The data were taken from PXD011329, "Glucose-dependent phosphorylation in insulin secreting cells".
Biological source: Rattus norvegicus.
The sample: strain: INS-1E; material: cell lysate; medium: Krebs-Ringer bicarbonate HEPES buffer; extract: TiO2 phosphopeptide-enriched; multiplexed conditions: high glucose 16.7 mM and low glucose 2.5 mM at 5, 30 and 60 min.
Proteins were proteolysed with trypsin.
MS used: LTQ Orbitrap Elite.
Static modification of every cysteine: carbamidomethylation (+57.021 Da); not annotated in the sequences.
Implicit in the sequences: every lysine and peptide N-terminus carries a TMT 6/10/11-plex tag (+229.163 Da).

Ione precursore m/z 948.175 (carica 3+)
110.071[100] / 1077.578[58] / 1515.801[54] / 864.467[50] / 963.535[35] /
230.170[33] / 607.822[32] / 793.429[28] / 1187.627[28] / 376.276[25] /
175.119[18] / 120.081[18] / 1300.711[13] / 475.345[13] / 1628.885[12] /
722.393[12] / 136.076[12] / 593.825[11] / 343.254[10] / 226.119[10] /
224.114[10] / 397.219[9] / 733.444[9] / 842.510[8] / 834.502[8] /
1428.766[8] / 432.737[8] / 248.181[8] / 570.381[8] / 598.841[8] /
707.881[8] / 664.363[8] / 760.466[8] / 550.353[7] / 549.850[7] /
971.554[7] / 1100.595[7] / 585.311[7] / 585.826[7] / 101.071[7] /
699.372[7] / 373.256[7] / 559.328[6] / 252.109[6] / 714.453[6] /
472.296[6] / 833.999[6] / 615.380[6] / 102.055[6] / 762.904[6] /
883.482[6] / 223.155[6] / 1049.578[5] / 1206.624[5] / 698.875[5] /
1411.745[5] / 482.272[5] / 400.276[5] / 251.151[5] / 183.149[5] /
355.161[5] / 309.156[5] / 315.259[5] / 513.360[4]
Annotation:
y1	175.119
y3	373.256
y5	615.380
y6	714.453
y7	842.510
y8	971.554
y9	1100.595
y10	1187.627
y11	1300.711
y12	1428.766
y13	1515.801
y14	1628.885
y15++	883.482
b1	343.254
b2	472.296
b3	559.328
b4	722.393
b5	793.429
b6	864.467
b7	963.535
b8	1077.578
b9++	607.822
b10++	664.363
b11++	707.881
y10-H2O++	585.311
y12-NH3	1411.745
b11-H2O++	698.875
b11-NH3++	699.372
b12-H2O++	762.904
a1	315.259
a8	1049.578
int(HI-CO)	223.155
int(NH-CO)	224.114
int(HI)	251.151
int(NH)	252.109
imm(Q)	101.071
imm(E)	102.055
imm(H)	110.071
imm(Y)	136.076
cleaved tag	230.170
Sequences that fit: {"IESYAAVNHISQLSEEQVLEVVR": "99%"}
PTMs: only the fixed ones; Chemical formula: C122[13C]4H205N32[15N]O41; Theoretical neutral mass: 2841.5075 Da; Matched intensity: 76%; Bond coverage: 20 of 22; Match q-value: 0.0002; Measured neutral mass: 2841.503 Da; Order taken from the database: L19-E20